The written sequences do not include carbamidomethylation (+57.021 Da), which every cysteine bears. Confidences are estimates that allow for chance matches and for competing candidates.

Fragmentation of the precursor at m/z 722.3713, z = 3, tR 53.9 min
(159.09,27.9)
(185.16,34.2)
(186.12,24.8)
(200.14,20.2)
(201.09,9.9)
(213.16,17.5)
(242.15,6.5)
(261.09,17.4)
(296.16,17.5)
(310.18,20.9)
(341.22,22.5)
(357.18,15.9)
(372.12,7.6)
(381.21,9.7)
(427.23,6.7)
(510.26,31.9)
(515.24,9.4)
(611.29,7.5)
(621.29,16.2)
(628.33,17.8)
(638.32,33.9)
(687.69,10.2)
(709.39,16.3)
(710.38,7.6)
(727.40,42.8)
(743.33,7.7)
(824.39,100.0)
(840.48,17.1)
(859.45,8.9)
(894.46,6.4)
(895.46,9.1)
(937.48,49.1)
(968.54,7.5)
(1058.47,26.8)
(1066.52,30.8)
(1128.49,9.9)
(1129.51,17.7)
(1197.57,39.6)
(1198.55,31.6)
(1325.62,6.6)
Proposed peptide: LVQLDSAIQMELWQEAYK
Probability: 0.99
Chemical formula: C98H153N23O30S
Calculated monoisotopic mass: 2164.0874 Da
Share of listed intensity explained: 70%
Bonds covered: 12 of 17
Observed mass: 2164.092 Da
Order not fixed by the main ion series: L1-V2, L4-A7, Y17-K18
Peak labels: 159.09 = imm(W); 185.16 = a2; 201.09 = internal EA; 213.16 = b2; 242.15 = internal QL; 261.09 = internal ME; 310.18 = y2; 341.22 = b3; 357.18 = internal QLD; 381.21 = y3; 510.26 = y4; 621.29 = y5-NH3; 638.32 = y5; 709.39 = b7-H2O; 727.40 = b7; 824.39 = y6; 840.48 = b8; 937.48 = y7; 968.54 = b9; 1066.52 = y8; 1197.57 = y9; 1325.62 = y10

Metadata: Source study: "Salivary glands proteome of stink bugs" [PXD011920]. Recorded for this sample: material: salivary glands (mature females); extract: soluble protein, trypsin digest. The digesting enzyme was trypsin. The experiment used Q Exactive Plus as its mass spectrometer.